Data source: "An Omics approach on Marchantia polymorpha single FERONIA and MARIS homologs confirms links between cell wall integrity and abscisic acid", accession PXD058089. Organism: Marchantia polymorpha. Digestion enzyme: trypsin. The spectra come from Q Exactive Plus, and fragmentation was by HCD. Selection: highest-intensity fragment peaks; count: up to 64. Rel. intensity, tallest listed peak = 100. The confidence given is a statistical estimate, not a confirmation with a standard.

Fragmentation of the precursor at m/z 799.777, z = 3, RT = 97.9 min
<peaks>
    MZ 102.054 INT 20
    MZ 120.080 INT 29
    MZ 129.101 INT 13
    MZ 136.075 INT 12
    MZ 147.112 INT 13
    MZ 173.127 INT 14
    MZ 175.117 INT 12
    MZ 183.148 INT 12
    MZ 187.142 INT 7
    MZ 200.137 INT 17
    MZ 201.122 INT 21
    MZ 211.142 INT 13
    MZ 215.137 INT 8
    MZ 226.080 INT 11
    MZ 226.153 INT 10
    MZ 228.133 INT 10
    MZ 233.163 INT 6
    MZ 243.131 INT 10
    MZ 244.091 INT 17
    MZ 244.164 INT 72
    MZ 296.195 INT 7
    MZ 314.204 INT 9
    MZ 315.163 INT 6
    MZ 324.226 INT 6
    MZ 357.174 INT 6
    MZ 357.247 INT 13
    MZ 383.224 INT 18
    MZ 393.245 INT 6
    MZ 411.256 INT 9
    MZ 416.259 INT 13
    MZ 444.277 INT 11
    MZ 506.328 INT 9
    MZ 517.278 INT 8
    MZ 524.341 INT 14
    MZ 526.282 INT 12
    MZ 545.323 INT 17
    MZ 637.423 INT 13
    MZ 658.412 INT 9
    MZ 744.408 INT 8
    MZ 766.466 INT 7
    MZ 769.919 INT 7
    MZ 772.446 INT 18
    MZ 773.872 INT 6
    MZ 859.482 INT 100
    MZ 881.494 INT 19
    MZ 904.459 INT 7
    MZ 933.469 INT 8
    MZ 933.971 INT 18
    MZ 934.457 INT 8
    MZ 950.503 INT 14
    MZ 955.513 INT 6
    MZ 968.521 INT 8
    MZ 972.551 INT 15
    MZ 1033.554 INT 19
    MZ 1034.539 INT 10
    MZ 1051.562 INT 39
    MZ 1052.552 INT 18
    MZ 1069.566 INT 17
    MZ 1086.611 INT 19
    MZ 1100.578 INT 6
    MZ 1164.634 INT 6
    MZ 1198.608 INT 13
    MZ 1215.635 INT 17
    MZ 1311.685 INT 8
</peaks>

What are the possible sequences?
{"LPISIIEDSTIENISNLTSLPK": "98%"}

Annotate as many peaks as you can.
147.112 (y1); 244.164 (y2); 357.247 (y3); 444.277 (y4); 545.323 (y5); 658.412 (y6); 772.446 (y7); 859.482 (y8); 1086.611 (y10); 1215.635 (y11); 211.142 (b2); 324.226 (b3); 411.256 (b4); 524.341 (b5); 637.423 (b6); 766.466 (b7); 881.494 (b8); 968.521 (b9); 1069.566 (b10); 1311.685 (b12); 129.101 (y1-H2O); 226.153 (y2-H2O); 1198.608 (y11-NH3); 393.245 (b4-H2O); 506.328 (b5-H2O); 950.503 (b9-H2O); 1051.562 (b10-H2O); 1164.634 (b11-H2O); 183.148 (a2); 173.127 (int IS-CO); 187.142 (int TI-CO); 200.137 (int NI-CO); 201.122 (int IS); 215.137 (int TI); 226.080 (int EN-H2O); 228.133 (int NI); 243.131 (int IE); 244.091 (int EN); 296.195 (int ISI-H2O); 314.204 (int ISI); 315.163 (int NIS); 357.174 (int IEN); 102.054 (immonium E)

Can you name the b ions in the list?
b2, b3, b4, b5, b6, b7, b8, b9, b10 and b12.

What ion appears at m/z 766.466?
m/z 766.466 is due to b7, that is, the first 7 residues (LPISIIE), charge 1+.

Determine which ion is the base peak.
m/z 859.482 is identified as y8, representing the last 8 residues (SNLTSLPK), charge 1+.